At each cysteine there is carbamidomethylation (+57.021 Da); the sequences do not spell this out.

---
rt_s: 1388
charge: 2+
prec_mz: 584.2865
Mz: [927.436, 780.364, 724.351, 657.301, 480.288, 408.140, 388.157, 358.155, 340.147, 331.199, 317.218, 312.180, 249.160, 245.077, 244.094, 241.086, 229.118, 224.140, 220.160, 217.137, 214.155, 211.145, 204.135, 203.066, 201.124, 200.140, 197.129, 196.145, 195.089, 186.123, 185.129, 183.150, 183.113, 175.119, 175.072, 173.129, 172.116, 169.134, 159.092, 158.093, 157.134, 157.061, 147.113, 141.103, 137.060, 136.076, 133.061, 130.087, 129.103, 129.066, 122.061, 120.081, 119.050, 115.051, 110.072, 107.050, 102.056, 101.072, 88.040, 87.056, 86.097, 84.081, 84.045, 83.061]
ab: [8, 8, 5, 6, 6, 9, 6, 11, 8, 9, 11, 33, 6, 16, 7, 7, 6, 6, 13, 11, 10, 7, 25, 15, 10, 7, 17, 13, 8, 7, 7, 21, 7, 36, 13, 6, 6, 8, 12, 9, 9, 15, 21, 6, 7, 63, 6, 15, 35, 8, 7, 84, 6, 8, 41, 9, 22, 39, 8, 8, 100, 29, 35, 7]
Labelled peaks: 147.113 -> y1 +K | 204.135 -> y2 +G | 317.218 -> y3 +L | 724.351 -> y6 +DEY | 203.066 -> b2 +SD | 129.103 -> y1-H2O | 130.087 -> y1-NH3 | 186.123 -> y2-H2O | 175.072 -> a2 | 408.140 -> DEY internal | 84.045 -> imm E-H2O | 84.081 -> imm K-NH3 | 86.097 -> imm L/I | 88.040 -> imm D | 101.072 -> imm Q | 102.056 -> imm E | 136.076 -> imm Y
Best match: SDQIDEYLGK (0.90)
Molecular formula: C50H78N12O20; Intensity explained: 44%; Cleavages seen: 5 of 9; Protein: Negative regulator of sporulation MDS3 (MDS3, P53094); Protein's organism: Saccharomyces cerevisiae; Observed mass: 1166.558 Da; Order taken from the database: S1-D2, Q3-I4, D5-Y7

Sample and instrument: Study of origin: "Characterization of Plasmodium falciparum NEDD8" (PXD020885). Sample from Saccharomyces cerevisiae. Recorded for this sample: strain: BY4741; material: anti-HA immunoprecipitate of cell lysate; genotype: rub1 deletion expressing HA-tagged P. falciparum NEDD8; treatment: anti-HA immunoprecipitation; medium: YPD; extract: in-gel tryptic digest. The digestion used trypsin. Instrument = Q Exactive HF; fragmentation = HCD.